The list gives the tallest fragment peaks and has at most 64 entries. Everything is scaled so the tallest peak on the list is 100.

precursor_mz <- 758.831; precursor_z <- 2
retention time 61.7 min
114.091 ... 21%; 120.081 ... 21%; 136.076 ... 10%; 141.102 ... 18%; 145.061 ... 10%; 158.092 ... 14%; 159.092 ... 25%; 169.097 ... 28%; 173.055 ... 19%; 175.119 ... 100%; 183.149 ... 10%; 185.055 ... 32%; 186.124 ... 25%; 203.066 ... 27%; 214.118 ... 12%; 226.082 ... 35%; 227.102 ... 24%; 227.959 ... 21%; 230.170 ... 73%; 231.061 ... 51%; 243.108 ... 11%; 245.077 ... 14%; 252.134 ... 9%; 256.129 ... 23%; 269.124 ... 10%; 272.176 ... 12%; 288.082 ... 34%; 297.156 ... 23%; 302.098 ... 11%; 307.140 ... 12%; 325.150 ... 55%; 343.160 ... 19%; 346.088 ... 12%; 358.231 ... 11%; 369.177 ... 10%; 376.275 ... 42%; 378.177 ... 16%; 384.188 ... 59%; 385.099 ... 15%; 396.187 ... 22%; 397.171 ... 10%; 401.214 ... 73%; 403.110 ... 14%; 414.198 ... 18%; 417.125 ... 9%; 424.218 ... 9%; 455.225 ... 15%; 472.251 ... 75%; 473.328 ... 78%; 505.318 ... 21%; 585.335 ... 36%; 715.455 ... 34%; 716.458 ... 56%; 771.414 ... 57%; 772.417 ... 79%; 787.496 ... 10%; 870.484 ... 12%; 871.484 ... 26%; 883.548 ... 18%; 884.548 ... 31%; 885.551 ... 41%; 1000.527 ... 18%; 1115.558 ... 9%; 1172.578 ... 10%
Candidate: DDDGDEVWLAPER
Conf.: high
Modifications: none; Intensity explained: 36%; Protein's organism: Drosophila melanogaster; Observed mass: 1515.647 Da
Fragment ions: 175.119 [y1] | 401.214 [y3] | 472.251 [y4] | 585.335 [y5] | 771.414 [y6] | 870.484 [y7] | 231.061 [b2] | 346.088 [b3] | 403.110 [b4] | 158.092 [y1-NH3] | 384.188 [y3-NH3] | 455.225 [y4-NH3] | 385.099 [b4-H2O] | 203.066 [a2] | 288.082 [int DDG] | 302.098 [int GDE] | 417.125 [int DGDE] | 159.092 [imm. W]

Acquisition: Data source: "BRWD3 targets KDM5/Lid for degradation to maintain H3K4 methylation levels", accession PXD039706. Sample from Drosophila melanogaster. 18-24 h embryos lysed in NP40 buffer; anti-HA magnetic bead IP; methanol/chloroform precipitation, trypsin digestion, TMT10plex labelling, pooled; MudPIT (C18/SCX) nanoLC-MS/MS with data-dependent HCD on Orbitrap. Sample conditions: material: embryos; time: 18-24 h after egg laying; extract: anti-HA immunoprecipitation; mixed conditions: BRWD3-HA IP and Oregon-R control IP, 3 replicates each. Digestion enzyme: trypsin. Spectra were acquired by HCD fragmentation; the instrument was Orbitrap Fusion.